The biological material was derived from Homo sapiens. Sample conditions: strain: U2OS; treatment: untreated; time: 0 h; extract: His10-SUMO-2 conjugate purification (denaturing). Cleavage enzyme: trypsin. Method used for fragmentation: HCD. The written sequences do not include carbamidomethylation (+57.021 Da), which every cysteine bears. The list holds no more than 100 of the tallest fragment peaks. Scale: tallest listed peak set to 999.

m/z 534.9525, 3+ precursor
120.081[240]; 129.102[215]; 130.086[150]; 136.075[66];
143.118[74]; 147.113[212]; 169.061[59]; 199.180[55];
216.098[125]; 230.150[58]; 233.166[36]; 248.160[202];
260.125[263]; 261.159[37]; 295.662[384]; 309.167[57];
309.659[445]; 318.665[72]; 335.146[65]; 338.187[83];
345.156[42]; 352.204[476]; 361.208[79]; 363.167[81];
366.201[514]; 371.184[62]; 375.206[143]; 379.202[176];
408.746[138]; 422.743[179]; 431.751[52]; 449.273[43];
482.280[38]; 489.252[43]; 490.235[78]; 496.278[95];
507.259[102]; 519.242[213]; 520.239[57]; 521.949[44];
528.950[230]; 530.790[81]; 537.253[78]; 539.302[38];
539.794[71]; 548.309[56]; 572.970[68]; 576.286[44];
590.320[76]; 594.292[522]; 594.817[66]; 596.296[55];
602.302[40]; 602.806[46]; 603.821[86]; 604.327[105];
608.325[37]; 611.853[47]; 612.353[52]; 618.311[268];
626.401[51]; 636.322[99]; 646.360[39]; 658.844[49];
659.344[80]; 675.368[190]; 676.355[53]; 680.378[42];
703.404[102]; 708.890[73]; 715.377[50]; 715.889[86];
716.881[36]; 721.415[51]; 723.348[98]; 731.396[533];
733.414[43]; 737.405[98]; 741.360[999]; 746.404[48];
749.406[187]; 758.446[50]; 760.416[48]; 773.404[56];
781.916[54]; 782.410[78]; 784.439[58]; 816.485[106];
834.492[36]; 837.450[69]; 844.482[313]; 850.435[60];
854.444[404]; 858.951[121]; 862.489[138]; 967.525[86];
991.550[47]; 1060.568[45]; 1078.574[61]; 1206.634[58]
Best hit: EGGHRVLIFSQMTK
ID confidence: very strong
Alternatives: none
Theoretical neutral mass: 1601.8348 Da
Share of listed intensity explained: 70%
Order not fixed by the main ion series: none
Ion assignments: 741.360 y6; 731.396 b7-H2O; 594.292 y5; 366.201 b7-H2O(2+); 309.659 b6-H2O(2+); 854.444 y7; 844.482 b8-H2O; 618.311 b6-H2O; 260.125 b5-H2O(2+); 120.081 Imm-F; 528.950 precursor-H2O(3+); 129.102 y1-H2O; 519.242 b5-H2O; 147.113 y1; 248.160 y2; 749.406 b7; 422.743 b8-H2O(2+); 379.202 y3; 130.086 y1-NH3; 375.206 b7(2+); 862.489 b8; 216.098 a3; 604.327 b11-H2O(2+) M+1; 507.259 y4; 636.322 b6; 737.405 y13(2+); 723.348 y6-H2O; 496.278 b9-H2O(2+); 603.821 b11-H2O(2+); 967.525 y8; 363.167 int. FSQ; 490.235 y4-NH3; 537.253 b5; 708.890 y12(2+); 318.665 b6(2+); 539.794 b10-H2O(2+); 371.184 y6(2+); 1078.574 b10-H2O; 169.061 b2-H2O; 230.150 y2-H2O; 1206.634 b11-H2O; 612.353 y10(2+) M+1; 431.751 b8(2+); 721.415 a7; 991.550 b9-H2O; 611.853 y10(2+); 576.286 y5-H2O; 489.252 y4-H2O; 680.378 y11(2+); 345.156 int. FSQ-H2O; 608.325 a6; 261.159 int. IF; 233.166 int. IF-CO; 834.492 a8